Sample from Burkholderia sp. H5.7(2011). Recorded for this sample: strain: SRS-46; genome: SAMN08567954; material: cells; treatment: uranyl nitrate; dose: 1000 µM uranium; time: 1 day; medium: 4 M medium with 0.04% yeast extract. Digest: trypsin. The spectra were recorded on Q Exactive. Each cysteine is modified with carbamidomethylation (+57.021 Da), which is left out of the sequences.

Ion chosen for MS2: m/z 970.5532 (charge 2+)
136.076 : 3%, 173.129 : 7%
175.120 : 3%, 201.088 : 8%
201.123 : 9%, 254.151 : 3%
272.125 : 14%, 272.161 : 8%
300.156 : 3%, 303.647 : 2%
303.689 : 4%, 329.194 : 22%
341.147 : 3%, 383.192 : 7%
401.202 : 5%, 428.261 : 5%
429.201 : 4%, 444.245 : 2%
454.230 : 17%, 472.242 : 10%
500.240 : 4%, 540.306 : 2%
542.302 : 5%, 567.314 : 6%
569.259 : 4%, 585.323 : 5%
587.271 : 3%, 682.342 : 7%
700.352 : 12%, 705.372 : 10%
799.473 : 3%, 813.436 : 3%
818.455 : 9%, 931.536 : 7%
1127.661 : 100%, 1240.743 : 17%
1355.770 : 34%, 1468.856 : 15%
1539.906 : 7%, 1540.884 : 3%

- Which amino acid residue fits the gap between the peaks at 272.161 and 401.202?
  Here the gap is 129.041, a match for glutamate (E) with its residue mass of 129.043.

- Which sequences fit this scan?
  SIAEAIDLPVILYNVPGR (prob. 99%)

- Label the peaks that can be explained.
  175.120 (y1), 329.194 (y3), 428.261 (y4), 542.302 (y5), 705.372 (y6), 818.455 (y7), 931.536 (y8), 1127.661 (y10), 1240.743 (y11), 1355.770 (y12), 1468.856 (y13), 1539.906 (y14), 201.123 (b2), 272.161 (b3), 401.202 (b4), 472.242 (b5), 585.323 (b6), 700.352 (b7), 813.436 (b8), 254.151 (b3-H2O), 383.192 (b4-H2O), 454.230 (b5-H2O), 567.314 (b6-H2O), 682.342 (b7-H2O), 173.129 (a2), 444.245 (a5), 201.088 (AE internal), 272.125 (AEA internal), 300.156 (AID internal), 429.201 (EAID internal), 136.076 (imm. Y)

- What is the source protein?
  4-hydroxy-tetrahydrodipicolinate synthase (dapA, A0A119UPL4, Burkholderia ubonensis), residues 130 to 147.

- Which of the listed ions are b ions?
  b2, b3, b4, b5, b6, b7 and b8.

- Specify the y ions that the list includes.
  y1, y3, y4, y5, y6, y7, y8, y10, y11, y12, y13 and y14.